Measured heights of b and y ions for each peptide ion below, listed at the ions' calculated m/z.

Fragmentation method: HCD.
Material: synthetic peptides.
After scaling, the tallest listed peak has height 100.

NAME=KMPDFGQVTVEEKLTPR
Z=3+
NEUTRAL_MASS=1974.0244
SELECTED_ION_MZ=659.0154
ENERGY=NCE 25
  1072.600 [4] "y9"
  923.972 [16] "y16++"
  872.484 [5] "y7"
  858.452 [100] "y15++"
  809.925 [4] "y14++"
  752.412 [8] "y13++"
  743.441 [3] "y6"
  678.878 [2] "y12++"
  614.398 [3] "y5"
  486.303 [3] "y4"
  373.219 [3] "y3"
  260.143 [10] "b2"

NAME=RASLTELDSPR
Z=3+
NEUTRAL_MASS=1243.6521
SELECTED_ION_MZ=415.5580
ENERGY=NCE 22
  817.405 [1] "y7"
  771.436 [2] "b7"
  716.357 [19] "y6"
  658.352 [89] "b6"
  587.315 [48] "y5"
  529.309 [25] "b5"
  487.251 [2] "b9++"
  474.231 [100] "y4"
  428.262 [39] "b4"
  409.206 [2] "y7++"
  386.222 [2] "b7++"
  359.204 [38] "y3"
  329.680 [2] "b6++"
  315.178 [7] "b3"
  294.161 [14] "y5++"
  272.172 [10] "y2"
  265.158 [4] "b5++"
  237.619 [1] "y4++"
  175.119 [3] "y1"

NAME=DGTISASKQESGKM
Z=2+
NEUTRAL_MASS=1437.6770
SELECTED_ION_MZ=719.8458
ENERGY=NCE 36
  1165.588 [5] "y11"
  1161.538 [2] "b12"
  1104.517 [2] "b11"
  1052.504 [50] "y10"
  1017.485 [6] "b10"
  965.472 [18] "y9"
  894.435 [18] "y8"
  888.442 [4] "b9"
  807.403 [10] "y7"
  760.384 [1] "b8"
  679.308 [9] "y6"
  645.320 [3] "b13++"
  633.822 [4] "y12++"
  632.289 [4] "b7"
  583.298 [10] "y11++"
  551.249 [11] "y5"
  545.257 [3] "b6"
  526.756 [12] "y10++"
  509.246 [5] "b10++"
  474.219 [5] "b5"
  447.721 [1] "y8++"
  422.207 [16] "y4"
  404.205 [1] "y7++"
  387.187 [5] "b4"
  335.175 [11] "y3"
  278.153 [17] "y2"
  274.103 [100] "b3"
  173.056 [11] "b2"
  150.058 [4] "y1"